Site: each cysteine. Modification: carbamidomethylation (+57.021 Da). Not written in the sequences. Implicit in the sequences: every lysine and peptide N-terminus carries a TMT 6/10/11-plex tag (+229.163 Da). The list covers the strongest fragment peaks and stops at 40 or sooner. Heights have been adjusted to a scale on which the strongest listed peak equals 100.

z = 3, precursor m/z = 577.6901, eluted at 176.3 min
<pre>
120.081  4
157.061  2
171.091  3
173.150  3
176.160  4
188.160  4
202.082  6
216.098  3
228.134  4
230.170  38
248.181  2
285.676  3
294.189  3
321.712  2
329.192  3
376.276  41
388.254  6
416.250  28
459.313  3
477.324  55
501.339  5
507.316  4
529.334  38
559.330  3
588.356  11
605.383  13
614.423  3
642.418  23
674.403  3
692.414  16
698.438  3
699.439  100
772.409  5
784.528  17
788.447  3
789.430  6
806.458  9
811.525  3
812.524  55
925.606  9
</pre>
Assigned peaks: 202.082 internal NS, 216.098 internal SQ, 228.134 internal LN, 230.170 tag ion, 294.189 y(3)-18^2, 376.276 y(1), 388.254 a(1), 416.250 b(1), 459.313 y(2)-18, 477.324 y(2), 501.339 a(2), 529.334 b(2), 588.356 y(3)-17, 605.383 y(3), 614.423 a(3), 642.418 b(3), 674.403 y(4)-18, 692.414 y(4), 699.439 b(4), 784.528 a(5), 788.447 y(5)-18, 789.430 y(5)-17, 806.458 y(5), 812.524 b(5), 925.606 b(6)
Potential peptides: {"WLLGLLNSQTK": "99%"}
Calculated mass: 1730.0496 Da
Error: -0.7 ppm
Share of listed intensity explained: 91%
Bonds covered: 10 of 10
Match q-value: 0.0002
Protein: Malonyl-CoA decarboxylase, mitochondrial (MLYCD, O95822)
Species: Homo sapiens

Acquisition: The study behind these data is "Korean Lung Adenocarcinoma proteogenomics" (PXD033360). Derived from Homo sapiens. Sample details: material: lung tissue; clinical group: never-smoker lung adenocarcinoma without EGFR or ALK alteration; extract: tryptic peptides, high-pH reversed-phase fraction, global proteome; fraction: 21. Peptides were generated by digestion with trypsin. The spectra come from Q Exactive, and fragmentation was by HCD.